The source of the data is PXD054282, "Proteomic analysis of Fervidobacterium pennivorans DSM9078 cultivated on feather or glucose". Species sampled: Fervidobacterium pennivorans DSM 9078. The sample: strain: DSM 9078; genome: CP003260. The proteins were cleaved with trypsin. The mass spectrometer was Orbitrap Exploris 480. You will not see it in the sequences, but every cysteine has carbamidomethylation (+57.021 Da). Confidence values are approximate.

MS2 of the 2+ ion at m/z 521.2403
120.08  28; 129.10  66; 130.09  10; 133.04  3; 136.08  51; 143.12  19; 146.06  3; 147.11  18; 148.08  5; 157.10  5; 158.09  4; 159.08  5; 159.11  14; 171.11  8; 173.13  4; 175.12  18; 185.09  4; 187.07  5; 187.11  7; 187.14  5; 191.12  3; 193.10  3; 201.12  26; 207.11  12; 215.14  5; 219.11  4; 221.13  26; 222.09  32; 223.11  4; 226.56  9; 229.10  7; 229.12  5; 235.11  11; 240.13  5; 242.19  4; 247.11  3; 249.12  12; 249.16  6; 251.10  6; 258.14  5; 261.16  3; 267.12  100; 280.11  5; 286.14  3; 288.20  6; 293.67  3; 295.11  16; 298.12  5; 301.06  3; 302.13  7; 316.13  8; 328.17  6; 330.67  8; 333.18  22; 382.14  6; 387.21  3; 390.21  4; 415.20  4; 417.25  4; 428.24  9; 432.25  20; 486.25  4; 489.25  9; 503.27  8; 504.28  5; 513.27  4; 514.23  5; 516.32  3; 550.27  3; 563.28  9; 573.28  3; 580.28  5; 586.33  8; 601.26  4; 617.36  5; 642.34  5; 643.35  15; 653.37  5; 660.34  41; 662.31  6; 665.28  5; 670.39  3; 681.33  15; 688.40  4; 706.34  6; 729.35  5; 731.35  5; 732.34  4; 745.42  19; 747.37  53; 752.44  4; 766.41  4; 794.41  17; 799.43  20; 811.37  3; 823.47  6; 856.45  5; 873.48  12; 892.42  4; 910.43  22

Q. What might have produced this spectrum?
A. MYSPMVGEK
Conf.: secure, 99%

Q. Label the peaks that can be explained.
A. 147.11 y(1), 333.18 y(3), 432.25 y(4), 563.28 y(5), 660.34 y(6), 330.67 y(6)²⁺, 747.37 y(7), 910.43 y(8), 295.11 b(2), 382.14 b(3), 129.10 y(1)-H2O, 130.09 y(1)-NH3, 258.14 y(2)-H2O, 892.42 y(8)-H2O, 267.12 a(2), 286.14 int(VGE), 298.12 int(SPM-H2O), 316.13 int(SPM), 328.17 int(PMV), 514.23 int(PMVGE), 136.08 imm Y

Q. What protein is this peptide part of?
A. Cell division protein FtsA (Ferpe_0379, H9UAH6), residues 395 to 403.

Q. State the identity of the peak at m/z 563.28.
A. m/z 563.28 is identified as y(5), representing the last 5 residues (MVGEK), charge 1+.

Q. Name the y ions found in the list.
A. y1, y3, y4, y5, y6, y7 and y8.